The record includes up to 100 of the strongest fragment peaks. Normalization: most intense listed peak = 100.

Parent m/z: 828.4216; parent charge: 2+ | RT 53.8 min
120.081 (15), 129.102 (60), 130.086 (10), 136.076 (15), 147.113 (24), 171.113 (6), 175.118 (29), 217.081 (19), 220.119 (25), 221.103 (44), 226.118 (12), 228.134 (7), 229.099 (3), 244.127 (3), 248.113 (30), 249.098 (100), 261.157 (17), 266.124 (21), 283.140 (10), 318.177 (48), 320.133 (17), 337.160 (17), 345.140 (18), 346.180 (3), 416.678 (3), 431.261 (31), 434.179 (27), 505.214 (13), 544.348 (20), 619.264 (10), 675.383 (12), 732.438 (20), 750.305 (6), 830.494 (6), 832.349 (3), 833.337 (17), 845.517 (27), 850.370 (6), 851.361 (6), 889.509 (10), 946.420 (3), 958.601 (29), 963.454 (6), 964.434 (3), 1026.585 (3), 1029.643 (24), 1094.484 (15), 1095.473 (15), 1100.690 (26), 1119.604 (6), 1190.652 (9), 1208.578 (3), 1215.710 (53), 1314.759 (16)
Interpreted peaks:
| m/z | ion |
|---|---|
| 147.11 | y1 +K |
| 261.16 | y2 +N |
| 318.18 | y3 +G |
| 431.26 | y4 +I |
| 544.35 | y5 +L |
| 675.38 | y6 +M |
| 889.51 | y8 +TI |
| 266.12 | b2 +QH |
| 337.16 | b3 +A |
| 129.10 | y1-18 |
| 130.09 | y1-17 |
| 244.13 | y2-17 |
| 248.11 | b2-18 |
| 249.10 | b2-17 |
| 320.13 | b3-17 |
| 434.18 | b4-17 |
| 505.21 | b5-17 |
| 619.26 | b6-17 |
| 750.31 | b7-17 |
| 850.37 | b8-18 |
| 851.36 | b8-17 |
| 963.45 | b9-18 |
| 964.43 | b9-17 |
| 1094.48 | b10-18 |
| 1095.47 | b10-17 |
| 1208.58 | b11-17 |
| 171.11 | int. IG |
| 346.18 | int. MTI |
Rank 1: QHANANMTIMLIGNK (almost certain)
PTMs: none; Elemental formula: C69H118N22O21S2; Error: +0.2 ppm; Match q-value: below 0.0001; Organism: Arabidopsis thaliana

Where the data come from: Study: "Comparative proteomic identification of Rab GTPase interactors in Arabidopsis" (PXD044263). Derived from Arabidopsis thaliana. Conditions of this sample: strain: Col-0; material: roots; treatment: naphthyl acetic acid; dose: 5 µM; time: 3 days after treatment (17 days growth); medium: 0.3x Murashige and Skoog, 1% sucrose, liquid; extract: anti-GFP co-immunoprecipitation of crosslinked microsomes. Protease: trypsin. The spectra were recorded on Q Exactive.